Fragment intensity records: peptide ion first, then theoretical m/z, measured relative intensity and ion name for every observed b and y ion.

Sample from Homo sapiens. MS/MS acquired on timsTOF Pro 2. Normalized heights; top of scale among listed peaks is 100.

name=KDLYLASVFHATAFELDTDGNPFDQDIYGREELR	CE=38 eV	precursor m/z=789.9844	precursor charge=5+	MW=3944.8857
idx, Peak m/z, rel. int., assignment
1, 1278.6437, 45, y_10
2, 1155.0579, 46, b_21 2+
3, 1069.5256, 52, b_19 2+
4, 1035.5582, 45, y_8
5, 1012.9691, 66, y_17 2+
6, 961.4883, 55, b_17 2+
7, 904.9318, 38, y_15 2+
8, 903.9749, 61, b_16 2+
9, 890.4982, 6, b_8
10, 876.4210, 48, y_14 2+
11, 847.4329, 54, b_15 2+
12, 819.3995, 72, y_13 2+
13, 770.8732, 48, y_12 2+
14, 759.4108, 41, y_6
15, 709.3774, 43, b_13 2+
16, 704.3978, 53, b_6
17, 639.8255, 72, y_10 2+
18, 587.8164, 100, b_10 2+
19, 520.2766, 13, b_4
20, 357.2133, 33, b_3
END

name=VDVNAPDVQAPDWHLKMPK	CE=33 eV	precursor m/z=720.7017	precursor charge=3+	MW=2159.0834
idx, Peak m/z, rel. int., assignment
1, 1222.6401, 20, y_10
2, 1151.6030, 16, y_9
3, 1031.0148, 16, y_18 2+
4, 973.5013, 11, y_17 2+
5, 939.5233, 17, y_7
6, 923.9670, 22, y_16 2+
7, 866.9456, 14, y_15 2+
8, 831.4271, 100, y_14 2+
9, 810.3992, 10, b_8
10, 782.9007, 15, y_13 2+
11, 753.4440, 3, y_6
12, 725.3872, 17, y_12 2+
13, 711.3308, 12, b_7
14, 616.3851, 9, y_5
15, 611.8237, 19, y_10 2+
16, 503.3010, 8, y_4
17, 499.2511, 21, b_5
18, 428.2140, 18, b_4
19, 377.2256, 14, y_6 2+
20, 375.2061, 9, y_3
21, 314.1711, 13, b_3
END

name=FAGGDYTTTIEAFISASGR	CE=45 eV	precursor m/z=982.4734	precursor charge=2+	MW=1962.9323
idx, Peak m/z, rel. int., assignment
1, 1516.7642, 28, y_14
2, 1487.7053, 8, b_14
3, 1353.7009, 23, y_13
4, 1252.6532, 58, y_12
5, 1156.5157, 55, b_11
6, 1151.6055, 45, y_11
7, 1050.5579, 100, y_10
8, 1027.4731, 51, b_10
9, 937.4738, 100, y_9
10, 914.3890, 9, b_9
11, 813.3414, 81, b_8
12, 808.4312, 66, y_8
13, 737.3940, 30, y_7
14, 712.2937, 34, b_7
15, 611.2460, 21, b_6
16, 590.3256, 74, y_6
17, 477.2416, 59, y_5
18, 448.1827, 62, b_5
19, 390.2096, 59, y_4
20, 333.1557, 77, b_4
21, 319.1725, 55, y_3
END

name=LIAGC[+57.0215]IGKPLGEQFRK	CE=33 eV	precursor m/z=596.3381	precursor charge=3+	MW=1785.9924
idx, Peak m/z, rel. int., assignment
1, 1560.8315, 6, y_14
2, 1484.7930, 6, b_14
3, 1272.7423, 8, y_11
4, 1159.6582, 34, y_10
5, 1102.6367, 51, y_9
6, 1080.6234, 100, b_11
7, 974.5418, 87, y_8
8, 877.4890, 41, y_7
9, 837.4614, 77, y_15 2+
10, 820.9507, 70, b_15 2+
11, 780.9194, 55, y_14 2+
12, 764.4050, 41, y_6
13, 745.4008, 23, y_13 2+
14, 716.8901, 58, y_12 2+
15, 707.3835, 37, y_5
16, 669.3659, 41, b_13 2+
17, 636.8748, 59, y_11 2+
18, 628.3487, 48, b_6
19, 605.3367, 71, b_12 2+
20, 580.3328, 54, y_10 2+
21, 578.3409, 52, y_4
22, 515.2646, 30, b_5
23, 487.7745, 51, y_8 2+
END

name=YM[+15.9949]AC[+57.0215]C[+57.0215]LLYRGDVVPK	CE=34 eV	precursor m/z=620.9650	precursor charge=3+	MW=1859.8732
idx, Peak m/z, rel. int., assignment
1, 1319.7140, 37, y_11
2, 1046.5994, 10, y_9
3, 933.5153, 45, y_8
4, 849.4122, 100, y_14 2+
5, 815.2885, 98, b_6
6, 775.8945, 85, y_13 2+
7, 770.4519, 31, y_7
8, 759.8306, 48, b_12 2+
9, 740.3760, 32, y_12 2+
10, 702.2044, 41, b_5
11, 660.3607, 55, y_11 2+
12, 557.3293, 32, y_5
13, 523.8033, 91, y_9 2+
14, 467.2613, 24, y_8 2+
15, 343.2340, 45, y_3
16, 311.1060, 59, b_2
17, 244.1656, 86, y_2
END